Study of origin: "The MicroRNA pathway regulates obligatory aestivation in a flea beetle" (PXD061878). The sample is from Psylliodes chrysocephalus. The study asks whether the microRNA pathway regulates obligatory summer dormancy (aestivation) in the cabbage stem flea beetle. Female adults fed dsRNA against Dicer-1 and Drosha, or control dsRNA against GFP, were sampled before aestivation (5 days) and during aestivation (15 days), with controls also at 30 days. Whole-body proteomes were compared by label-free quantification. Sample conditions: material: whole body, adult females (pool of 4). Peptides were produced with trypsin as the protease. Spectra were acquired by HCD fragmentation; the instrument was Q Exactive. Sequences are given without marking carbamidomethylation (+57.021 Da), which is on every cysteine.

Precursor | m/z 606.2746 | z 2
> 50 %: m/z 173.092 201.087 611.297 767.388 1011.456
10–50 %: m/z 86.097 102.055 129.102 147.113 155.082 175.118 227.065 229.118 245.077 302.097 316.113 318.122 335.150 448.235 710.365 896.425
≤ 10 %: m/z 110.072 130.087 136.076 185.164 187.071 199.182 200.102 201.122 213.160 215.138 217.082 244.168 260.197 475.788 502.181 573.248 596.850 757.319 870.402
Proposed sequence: AEDEGVYICR, probability 99%
PTMs: only the fixed ones | Calculated mass: 1210.5288 Da | Mass error: +4.8 ppm | Explained intensity: 84% | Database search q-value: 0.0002 | From protein: Titin (PSYICH_LOCUS13344, A0A9P0D1M7) | Position in protein: 2404-2413 | Taxon: Psylliodes chrysocephalus | Observed mass: 1210.535 Da
Peak identities: {"L/I immonium": 86.097, "E immonium": 102.055, "Y immonium": 136.076, "a2": 173.092, "y1": 175.118, "int. EG": 187.071, "b2": 201.087, "int. ED-28": 217.082, "int. ED-18": 227.065, "int. ED": 245.077, "int. DEG": 302.097, "b3": 316.113, "y2-17": 318.122, "y2": 335.150, "y3": 448.235, "b5": 502.181, "y4": 611.297, "y5": 710.365, "y6": 767.388, "y7": 896.425, "y8": 1011.456}